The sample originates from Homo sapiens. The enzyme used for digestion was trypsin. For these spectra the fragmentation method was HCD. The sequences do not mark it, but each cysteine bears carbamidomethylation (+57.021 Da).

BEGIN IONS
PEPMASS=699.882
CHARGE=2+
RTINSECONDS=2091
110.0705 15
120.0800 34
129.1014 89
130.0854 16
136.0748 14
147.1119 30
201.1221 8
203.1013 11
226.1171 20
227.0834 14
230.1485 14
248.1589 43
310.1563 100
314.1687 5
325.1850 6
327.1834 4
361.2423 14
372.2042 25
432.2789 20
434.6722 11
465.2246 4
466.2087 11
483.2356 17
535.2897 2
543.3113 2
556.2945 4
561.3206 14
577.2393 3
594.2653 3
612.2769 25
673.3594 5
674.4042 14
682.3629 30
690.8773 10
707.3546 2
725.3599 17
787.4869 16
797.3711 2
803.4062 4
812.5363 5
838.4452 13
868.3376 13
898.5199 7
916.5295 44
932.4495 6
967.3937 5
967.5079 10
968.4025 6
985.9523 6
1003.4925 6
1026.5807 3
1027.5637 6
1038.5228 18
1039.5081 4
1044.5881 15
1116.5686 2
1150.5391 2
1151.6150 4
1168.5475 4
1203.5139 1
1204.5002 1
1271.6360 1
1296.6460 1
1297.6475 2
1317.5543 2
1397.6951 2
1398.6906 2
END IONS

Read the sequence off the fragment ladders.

The precursor at m/z 699.882, charge 2+, has a neutral mass of 1397.749 Da.

Start at 19.018 (water plus a proton) and follow the y series from the C-terminus:
y1 147.1119: +128.0941 = K
y2 248.1589: +101.0470 = T
y3 361.2423: +113.0834 = L/I
y4 432.2789: +71.0366 = A
y5 561.3206: +129.0417 = E
y6 674.4042: +113.0836 = L/I
y7 787.4869: +113.0827 = L/I
y8 916.5295: +129.0426 = E
y9 1044.5881: +128.0586 = Q
Whole peptide (MH+) minus the last y ion: 354.17 = K(+226.08)

The b ladder begins at 1.007 (a proton) and is read from the N-terminus:
b? 483.2356: +482.2283 = a stretch of undetermined residues
b? 612.2769: +129.0413 = E
b? 725.3599: +113.0830 = L/I
b? 838.4452: +113.0853 = L/I
b? 1038.5228: +200.0776 = possibly A + E (order not shown)
b? 1151.6150: +113.0922 = L/I
From the final b ion to the full peptide (MH+, water subtracted): 229.13 = possibly K + T (order not shown)

Record: peptide K(+226.08)QELLEALTK, matched; mass 1397.759 Da, calculated. The mass differences alone cannot distinguish L from I.

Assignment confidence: strong, 90%
Ion assignments:
* 129.1014 = y1-H2O
* 916.5295 = y8
* 248.1589 = y2
* 147.1119 = y1
* 612.2769 = b3
* 432.2789 = y4
* 1038.5228 = b7
* 483.2356 = b2
* 725.3599 = b4
* 130.0854 = y1-NH3
* 787.4869 = y7
* 1044.5881 = y9
* 230.1485 = y2-H2O
* 674.4042 = y6
* 561.3206 = y5
* 361.2423 = y3
* 838.4452 = b5
* 466.2087 = b2-NH3
* 690.8773 = parent-H2O++
* 898.5199 = y8-H2O
* 1027.5637 = y9-NH3
* 314.1687 = int. LEA
* 327.1834 = a1
* 465.2246 = b2-H2O
* 1151.6150 = b8
* 594.2653 = b3-H2O
* 1026.5807 = y9-H2O
* 543.3113 = y5-H2O
* 707.3546 = b4-H2O